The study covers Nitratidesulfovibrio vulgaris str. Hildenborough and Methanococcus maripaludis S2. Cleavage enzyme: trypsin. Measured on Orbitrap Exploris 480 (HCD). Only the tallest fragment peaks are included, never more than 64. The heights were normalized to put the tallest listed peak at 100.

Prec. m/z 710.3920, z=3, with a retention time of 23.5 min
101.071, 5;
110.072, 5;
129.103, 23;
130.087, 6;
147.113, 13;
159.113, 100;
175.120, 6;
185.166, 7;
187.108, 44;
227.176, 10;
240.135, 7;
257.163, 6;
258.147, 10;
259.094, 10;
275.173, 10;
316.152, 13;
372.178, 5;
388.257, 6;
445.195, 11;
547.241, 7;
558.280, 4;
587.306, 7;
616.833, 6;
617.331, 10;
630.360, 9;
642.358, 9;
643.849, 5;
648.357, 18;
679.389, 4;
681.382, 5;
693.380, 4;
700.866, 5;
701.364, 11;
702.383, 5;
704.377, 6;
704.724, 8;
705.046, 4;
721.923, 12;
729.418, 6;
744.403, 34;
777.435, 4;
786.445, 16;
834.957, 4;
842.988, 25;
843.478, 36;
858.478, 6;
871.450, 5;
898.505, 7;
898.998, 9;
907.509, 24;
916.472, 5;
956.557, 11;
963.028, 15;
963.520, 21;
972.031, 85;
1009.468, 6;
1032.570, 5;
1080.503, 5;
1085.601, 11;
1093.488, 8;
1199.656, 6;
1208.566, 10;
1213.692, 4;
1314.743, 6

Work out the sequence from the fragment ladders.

Neutral precursor mass: 2128.154 Da, from m/z 710.3920 at charge 3+.

y ladder (C-terminus first), start = water + proton (19.018):
y1 147.113: +128.095 = K
y2 275.173: +128.060 = Q
y3 388.257: +113.084 = L/I
y5 630.360: +242.103 = a gap that fits N + Q (order open)
y6 744.403: +114.043 = N
y7 843.478: +99.075 = V
y8 956.557: +113.079 = L/I
y9 1085.601: +129.044 = E
y10 1213.692: +128.091 = K
y11 1314.743: +101.051 = T
MH+ - last y ion: 814.42 = an unresolved gap

b series, read from the N-terminus, starting from a proton (1.007):
b2 187.108: +186.101 = a gap that fits S + V (order open)
b3 316.152: +129.044 = E
b4 445.195: +129.043 = E
b5 558.280: +113.085 = L/I
b ion 916.472: +358.192 = an unresolved gap

Joining the ladders at b 558.280 and y 1314.743: 257.15 = a gap that fits E + K, or R + T (order open)

The steps fix [186.101]EEL[257.15]TKELVN[242.103]LQK, where a mass stands for residues that they leave open. Mass does not tell L from I, so L stands for either.

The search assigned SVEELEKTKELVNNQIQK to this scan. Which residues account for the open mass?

186.101 Da is SV, whose residues add up to 186.100.
257.15 Da is EK, whose residues add up to 257.138.
242.103 Da is NQ, whose residues add up to 242.102.
Calculated mass 2128.138 Da; observed 2128.154 Da.

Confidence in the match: near certain, 99%
Peak labels: 159.113 is a2, 972.031 is y16(2+), 187.108 is b2, 843.478 is y7, 744.403 is y6, 842.988 is y14(2+), 907.509 is y15(2+), 129.103 is y1-H2O, 963.520 is y16-NH3(2+), 648.357 is y16(3+), 786.445 is y13(2+), 963.028 is y16-H2O(2+), 147.113 is y1, 316.152 is b3, 721.923 is y12(2+), 445.195 is b4, 956.557 is y8, 1085.601 is y9, 258.147 is y2-NH3, 259.094 is internal EE, 275.173 is y2, 630.360 is y5, 898.998 is y15-NH3(2+), 587.306 is b10(2+), 898.505 is y15-H2O(2+), 1314.743 is y11, 130.087 is y1-NH3, 257.163 is y2-H2O, 388.257 is y3, 643.849 is b11(2+), 681.382 is y17(3+), 916.472 is b8, 101.071 is immonium Q, 372.178 is internal EEL, 871.450 is b15(2+), 1213.692 is y10, 777.435 is y13-H2O(2+), 558.280 is b5, 693.380 is b12(2+)